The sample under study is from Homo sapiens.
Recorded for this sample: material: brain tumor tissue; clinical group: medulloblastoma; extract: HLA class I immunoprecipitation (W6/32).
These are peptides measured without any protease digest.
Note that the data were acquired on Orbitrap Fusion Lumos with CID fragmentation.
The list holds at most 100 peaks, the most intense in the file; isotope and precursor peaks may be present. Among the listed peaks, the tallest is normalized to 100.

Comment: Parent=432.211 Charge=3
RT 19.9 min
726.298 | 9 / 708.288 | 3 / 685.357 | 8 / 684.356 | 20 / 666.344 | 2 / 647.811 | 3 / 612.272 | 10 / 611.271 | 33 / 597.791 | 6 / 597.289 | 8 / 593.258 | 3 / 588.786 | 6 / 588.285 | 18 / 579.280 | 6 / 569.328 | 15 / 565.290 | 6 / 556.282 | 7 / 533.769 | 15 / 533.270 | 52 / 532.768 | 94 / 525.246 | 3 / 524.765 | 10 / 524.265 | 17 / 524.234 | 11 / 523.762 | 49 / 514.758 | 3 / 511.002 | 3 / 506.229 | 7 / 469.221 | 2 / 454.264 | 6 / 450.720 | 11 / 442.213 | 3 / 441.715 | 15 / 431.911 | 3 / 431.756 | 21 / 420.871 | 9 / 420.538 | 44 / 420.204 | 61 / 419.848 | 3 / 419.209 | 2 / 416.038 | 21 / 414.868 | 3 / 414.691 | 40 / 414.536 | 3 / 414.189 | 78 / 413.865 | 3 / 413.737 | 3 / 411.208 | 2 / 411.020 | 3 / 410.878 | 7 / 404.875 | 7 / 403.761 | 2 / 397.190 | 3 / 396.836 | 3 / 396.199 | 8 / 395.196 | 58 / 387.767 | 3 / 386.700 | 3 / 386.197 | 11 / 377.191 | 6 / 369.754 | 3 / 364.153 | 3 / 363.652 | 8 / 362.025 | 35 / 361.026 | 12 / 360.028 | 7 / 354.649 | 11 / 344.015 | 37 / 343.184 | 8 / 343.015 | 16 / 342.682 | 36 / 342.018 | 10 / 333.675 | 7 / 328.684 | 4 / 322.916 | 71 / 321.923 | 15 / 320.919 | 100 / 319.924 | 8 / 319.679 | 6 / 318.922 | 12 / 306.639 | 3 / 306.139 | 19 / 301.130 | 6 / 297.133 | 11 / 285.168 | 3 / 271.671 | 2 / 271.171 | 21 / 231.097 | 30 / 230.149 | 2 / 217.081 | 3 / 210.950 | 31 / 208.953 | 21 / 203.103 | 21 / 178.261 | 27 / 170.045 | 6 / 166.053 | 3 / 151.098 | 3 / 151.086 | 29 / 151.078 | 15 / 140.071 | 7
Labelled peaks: y1 +M[Oxidation] (166.053) | y3 +TK (395.196) | y4 +E (524.234) | y5 +S (611.271) | y5^2+ (306.139) | y6 +D (726.298) | y6^2+ (363.652) | y9^2+ +KPI (532.768) | y10^2+ +E (597.289) | b2 +TE (231.097) | b5 +KPI (569.328) | b5^2+ (285.168) | b6 +D (684.356) | b6^2+ (342.682) | b7^2+ +S (386.197) | b8^2+ +E (450.720) | b10^2+ +TK (565.290) | y2-CH4SO (230.149) | y4-H2O (506.229) | y5-H2O (593.258) | y5-H2O^2+ (297.133) | y6-H2O (708.288) | y6-H2O^2+ (354.649) | y9-H2O^2+ (523.762) | y10-H2O^2+ (588.285) | b6-H2O (666.344) | b6-H2O^2+ (333.675) | b8-H2O^2+ (441.715) | b10-H2O^2+ (556.282) | a2 (203.103) | p-CH4SO^3+ (410.878) | p^2+ (647.811) | internal SE (217.081) | internal KPID (454.264) | y5^2+ iso1 (306.639) | b6^2+ iso1 (343.184) | y6^2+ iso1 (364.153) | b7^2+ iso1 (386.700) | y3 iso1 (396.199) | b8-H2O^2+ iso1 (442.213) | y9-H2O^2+ iso1 (524.265) | y9-H2O^2+ iso2 (524.765) | y9^2+ iso1 (533.270) | y9^2+ iso2 (533.769) | y10-H2O^2+ iso1 (588.786) | y10^2+ iso1 (597.791) | y5 iso1 (612.272) | b6 iso1 (685.357)
Best match: TEKPIDSETKM[Oxidation] [99%]
Calculated monoisotopic mass: 1293.6122 Da
Intensity explained: 46%
Cleavages seen: 7 of 10
Protein match: Excitatory amino acid transporter 1 (SLC1A3, P43003)
Protein's organism: Homo sapiens
Observed mass: 1293.611 Da
Residues whose order the peaks leave open: K3-I5, T9-K10